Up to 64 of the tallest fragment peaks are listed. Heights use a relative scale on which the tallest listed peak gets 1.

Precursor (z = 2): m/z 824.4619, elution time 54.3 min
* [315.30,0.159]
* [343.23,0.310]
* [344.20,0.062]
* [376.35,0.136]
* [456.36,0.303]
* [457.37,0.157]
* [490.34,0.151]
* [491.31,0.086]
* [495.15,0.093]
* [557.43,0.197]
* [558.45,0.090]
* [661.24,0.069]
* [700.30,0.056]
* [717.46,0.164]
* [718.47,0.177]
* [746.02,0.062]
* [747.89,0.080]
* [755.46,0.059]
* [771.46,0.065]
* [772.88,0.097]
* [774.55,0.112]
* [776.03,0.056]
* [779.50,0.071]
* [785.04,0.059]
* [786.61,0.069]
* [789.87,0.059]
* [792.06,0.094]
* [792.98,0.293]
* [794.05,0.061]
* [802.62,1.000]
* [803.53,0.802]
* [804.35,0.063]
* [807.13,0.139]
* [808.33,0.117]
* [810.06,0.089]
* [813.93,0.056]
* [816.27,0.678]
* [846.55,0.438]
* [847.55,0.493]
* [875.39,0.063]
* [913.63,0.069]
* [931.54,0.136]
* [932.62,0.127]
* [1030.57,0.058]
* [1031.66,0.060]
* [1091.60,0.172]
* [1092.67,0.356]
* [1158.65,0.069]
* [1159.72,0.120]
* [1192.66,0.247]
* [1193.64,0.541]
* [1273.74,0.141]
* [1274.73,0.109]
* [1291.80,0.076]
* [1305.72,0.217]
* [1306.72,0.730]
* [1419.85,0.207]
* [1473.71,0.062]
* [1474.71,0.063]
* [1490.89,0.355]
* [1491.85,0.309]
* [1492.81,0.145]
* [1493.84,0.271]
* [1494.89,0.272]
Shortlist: {"[TMT6plex]-ILTC[Carbamidomethyl]EPSQNK[TMT6plex]": "confident, 99%"}
Precursor mass error: +1.5 ppm
Share of listed intensity explained: 32%
Bonds covered: 8 of 9
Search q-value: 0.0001
Protein match: DNA-directed primase/polymerase protein (PRIMPOL, Q96LW4)
Protein's organism: Homo sapiens
Neutral mass: 1646.909 Da
Fragment ions:
- 315.30: a1
- 343.23: b1
- 376.35: y1
- 456.36: b2
- 490.34: y2
- 557.43: b3
- 558.45: b3+i
- 717.46: b4
- 802.62: y5
- 846.55: b5
- 913.63: y6-H2O
- 931.54: y6
- 1030.57: b7
- 1091.60: y7
- 1158.65: b8
- 1192.66: y8
- 1305.72: y9

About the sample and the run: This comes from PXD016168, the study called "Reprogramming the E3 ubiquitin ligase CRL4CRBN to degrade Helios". The sample comes from Homo sapiens. Experimental condition: run type: fraction series; strain: Jurkat; material: cells; health: T-cell acute lymphoblastic leukemia cell line; time: 4 hours; tmt channels: vehicle (DMSO) x3, ALV1 1 µM, ALV2 1 µM; fraction: 17. Protein cleavage by trypsin. Acquired on Orbitrap Fusion Lumos with CID. Expect fragment mass errors of up to 0.5 m/z.